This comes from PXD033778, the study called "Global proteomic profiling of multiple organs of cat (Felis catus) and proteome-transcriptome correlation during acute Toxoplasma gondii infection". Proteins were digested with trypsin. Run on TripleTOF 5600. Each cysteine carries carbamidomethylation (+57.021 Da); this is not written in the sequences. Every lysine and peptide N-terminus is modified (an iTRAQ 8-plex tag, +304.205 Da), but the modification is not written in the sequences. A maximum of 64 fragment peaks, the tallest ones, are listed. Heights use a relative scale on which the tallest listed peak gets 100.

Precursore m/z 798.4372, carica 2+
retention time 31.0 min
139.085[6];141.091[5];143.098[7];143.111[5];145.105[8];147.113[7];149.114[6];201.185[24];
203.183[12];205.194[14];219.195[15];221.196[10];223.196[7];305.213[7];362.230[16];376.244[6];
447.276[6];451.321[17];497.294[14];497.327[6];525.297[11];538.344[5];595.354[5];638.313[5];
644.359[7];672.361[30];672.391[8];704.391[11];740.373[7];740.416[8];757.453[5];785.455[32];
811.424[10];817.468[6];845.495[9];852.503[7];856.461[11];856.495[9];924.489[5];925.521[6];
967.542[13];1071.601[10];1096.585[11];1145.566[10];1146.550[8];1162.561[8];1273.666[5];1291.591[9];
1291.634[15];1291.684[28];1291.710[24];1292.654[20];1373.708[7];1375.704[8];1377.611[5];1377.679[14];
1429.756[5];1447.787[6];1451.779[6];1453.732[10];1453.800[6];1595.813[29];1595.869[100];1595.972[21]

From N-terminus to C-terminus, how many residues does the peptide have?
Residues: 8.

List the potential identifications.
1) GYFLACEK: 0.98

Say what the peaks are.
m/z 305.213: intact tag
m/z 362.230: b1
m/z 451.321: y1
m/z 497.294: a2
m/z 525.297: b2
m/z 644.359: a3
m/z 672.361: b3
m/z 757.453: a4
m/z 785.455: b4
m/z 811.424: y4
m/z 856.495: b5
m/z 1071.601: y6
m/z 1145.566: b7
m/z 1595.869: precursor

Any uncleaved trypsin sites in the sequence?
It has none.

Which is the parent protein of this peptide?
Interleukin-18 (IL18, Q95M33), residues 157 to 164.

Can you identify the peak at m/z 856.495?
That peak, m/z 856.495, is b5: the first 5 residues (GYFLA), charge 1+.